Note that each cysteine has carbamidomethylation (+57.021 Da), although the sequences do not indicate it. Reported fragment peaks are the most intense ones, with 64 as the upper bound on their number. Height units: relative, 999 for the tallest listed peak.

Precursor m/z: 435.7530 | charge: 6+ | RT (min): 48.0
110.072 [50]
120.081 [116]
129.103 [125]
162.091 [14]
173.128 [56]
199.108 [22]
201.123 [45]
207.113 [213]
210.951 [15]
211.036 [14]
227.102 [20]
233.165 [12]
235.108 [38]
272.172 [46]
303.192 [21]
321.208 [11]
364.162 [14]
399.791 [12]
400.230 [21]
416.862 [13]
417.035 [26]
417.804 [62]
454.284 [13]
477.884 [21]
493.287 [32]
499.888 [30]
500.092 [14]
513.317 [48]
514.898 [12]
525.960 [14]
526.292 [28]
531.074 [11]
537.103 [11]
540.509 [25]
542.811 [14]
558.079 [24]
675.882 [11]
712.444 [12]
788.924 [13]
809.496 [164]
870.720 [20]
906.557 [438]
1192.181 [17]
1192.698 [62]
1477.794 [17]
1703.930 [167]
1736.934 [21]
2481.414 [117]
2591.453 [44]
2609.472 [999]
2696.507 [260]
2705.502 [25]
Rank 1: PEHQKAQQRKESKKPPAKLQPR
Assignment confidence: probable, 90%
Not ruled out: none in contention
Mods: none; Formula: C113H193N39O32; Theoretical neutral mass: 2608.4674 Da; Bonds covered: 9 of 21; From protein: Appetite-regulating hormone (Ghrl, Q9EQX0); Residues: 30-51; Protein's organism: Mus musculus; Stretches of unproven order: P1-E2, Q4-K14, P21-R22
Fragment annotation: 110.072 = immonium H, 199.108 = a2, 227.102 = b2, 272.172 = y2, 321.208 = y5++, 364.162 = b3, 400.230 = y3, 513.317 = y4, 712.444 = y6, 809.496 = y7, 906.557 = y8, 1192.181 = y20++, 1703.930 = b14, 2609.472 = prec

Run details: Taxonomy: Mus musculus. Protease treatment was omitted before the peptides were measured. The mass spectrometer used for acquisition was Q Exactive.